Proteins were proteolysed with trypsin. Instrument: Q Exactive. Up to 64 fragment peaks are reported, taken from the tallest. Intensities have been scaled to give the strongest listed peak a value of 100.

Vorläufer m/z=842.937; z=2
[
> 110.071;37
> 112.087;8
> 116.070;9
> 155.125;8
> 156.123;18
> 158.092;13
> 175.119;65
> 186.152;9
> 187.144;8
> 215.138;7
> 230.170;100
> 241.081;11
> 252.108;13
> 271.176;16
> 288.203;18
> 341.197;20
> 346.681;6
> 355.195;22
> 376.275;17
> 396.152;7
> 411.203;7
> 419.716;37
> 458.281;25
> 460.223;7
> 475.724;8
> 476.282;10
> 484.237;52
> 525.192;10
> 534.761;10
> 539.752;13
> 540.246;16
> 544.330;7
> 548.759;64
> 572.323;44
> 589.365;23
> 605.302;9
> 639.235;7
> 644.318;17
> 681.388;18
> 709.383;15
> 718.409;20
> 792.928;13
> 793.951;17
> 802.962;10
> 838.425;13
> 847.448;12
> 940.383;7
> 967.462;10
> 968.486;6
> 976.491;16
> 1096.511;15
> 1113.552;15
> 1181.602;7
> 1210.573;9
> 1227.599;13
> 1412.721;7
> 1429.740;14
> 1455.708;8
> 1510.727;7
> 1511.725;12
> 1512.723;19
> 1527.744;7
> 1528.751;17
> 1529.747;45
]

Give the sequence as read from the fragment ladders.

Taking the precursor at m/z 842.937 with its charge of 2+, we get a neutral mass of 1683.859 Da.

y ladder, starting at 19.018 for water plus a proton, read from the C-terminus:
y1 175.119: +156.101 = R
y2 288.203: +113.084 = L/I
y4 476.282: +188.079 = a gap, perhaps G + M, or S + T
y5 589.365: +113.083 = L/I
y6 718.409: +129.044 = E
y7 847.448: +129.039 = E
y8 976.491: +129.043 = E
y9 1113.552: +137.061 = H
y10 1227.599: +114.047 = N
MH+ exceeds the last y ion by 457.27, corresponding to a gap, perhaps D + L/I, or E + V, or M + P, or N + N, after taking off the terminal +229.16

Reading from the N-terminal end, the b series starts at a proton (1.007):
b 458.281: +457.274 = a gap, perhaps D + L/I, or E + V, or M + P, after taking off the terminal +229.16
b 572.323: +114.042 = N
b 709.383: +137.060 = H
b 838.425: +129.042 = E
b 967.462: +129.037 = E
b 1096.511: +129.049 = E

These steps get as far as {457.274}NHEEEL{188.079}LR, leaving the gaps open. Any L could be I.

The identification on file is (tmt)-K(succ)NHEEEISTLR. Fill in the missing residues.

457.274 = (tmt)-K(succ) (calculated 457.274)
188.079 = ST (calculated 188.080)
Total: 1683.863 Da calculated, 1683.859 Da from the precursor.

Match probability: 0.90
What each peak is: H immonium at 110.071 | R-17 immonium at 112.087 | y1-17 at 158.092 | y1 at 175.119 | int. TL-28 at 187.144 | int. TL at 215.138 | whole tag at 230.170 | int. NH at 252.108 | y2-17 at 271.176 | y2 at 288.203 | int. HEE at 396.152 | b1 at 458.281 | b5-17^2 at 475.724 | y4 at 476.282 | b5^2 at 484.237 | int. HEEE at 525.192 | b6-18^2 at 539.752 | b6-17^2 at 540.246 | a2 at 544.330 | b6^2 at 548.759 | b2 at 572.323 | y5 at 589.365 | b7^2 at 605.302 | a3 at 681.388 | b3 at 709.383 | y6 at 718.409 | b4 at 838.425 | y7 at 847.448 | b5 at 967.462 | y8 at 976.491 | b6 at 1096.511 | y9 at 1113.552 | y10-17 at 1210.573 | y10 at 1227.599